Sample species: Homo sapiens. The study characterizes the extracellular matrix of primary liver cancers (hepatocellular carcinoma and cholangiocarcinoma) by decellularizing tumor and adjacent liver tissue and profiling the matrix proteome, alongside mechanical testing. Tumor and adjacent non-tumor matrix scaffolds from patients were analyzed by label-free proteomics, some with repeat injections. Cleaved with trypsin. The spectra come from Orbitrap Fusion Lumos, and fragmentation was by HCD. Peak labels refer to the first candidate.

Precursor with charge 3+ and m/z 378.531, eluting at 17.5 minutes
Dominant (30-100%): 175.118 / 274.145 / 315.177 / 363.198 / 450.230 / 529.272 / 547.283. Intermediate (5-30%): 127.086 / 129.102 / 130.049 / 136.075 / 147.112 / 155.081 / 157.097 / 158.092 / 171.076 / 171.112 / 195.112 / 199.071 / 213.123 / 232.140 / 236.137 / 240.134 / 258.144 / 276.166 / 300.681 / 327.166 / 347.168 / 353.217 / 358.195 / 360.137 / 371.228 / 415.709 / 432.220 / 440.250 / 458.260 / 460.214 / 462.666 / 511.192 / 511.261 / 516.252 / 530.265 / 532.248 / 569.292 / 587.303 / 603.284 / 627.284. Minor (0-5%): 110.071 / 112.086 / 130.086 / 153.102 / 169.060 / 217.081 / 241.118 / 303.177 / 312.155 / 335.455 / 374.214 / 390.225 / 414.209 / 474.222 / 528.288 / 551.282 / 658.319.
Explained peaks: R-NH3 immonium 112.086; y1-NH3 158.092; y1 175.118; internal SE-H2O 199.071; internal SE 217.081; b2-H2O 240.134; b2-NH3 241.118; b2 258.144; y5(2+) 274.145; y2 276.166; b3-H2O 353.217; y3 363.198; b3 371.228; y4-H2O 432.220; b4-H2O 440.250; y4 450.230; b4 458.260; y5-H2O 529.272; y5 547.283; b5-H2O 569.292; b5 587.303; y6-H2O 658.319
Leading candidate: KELSEPSSTR, probability 99%
Mods: none; Formula: C46H80N14O19; Monoisotopic mass: 1132.5724 Da; Share of listed intensity explained: 61%; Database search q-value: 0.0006; Species: Homo sapiens; Measured neutral mass: 1132.571 Da; Residues whose order the peaks leave open: K1-E2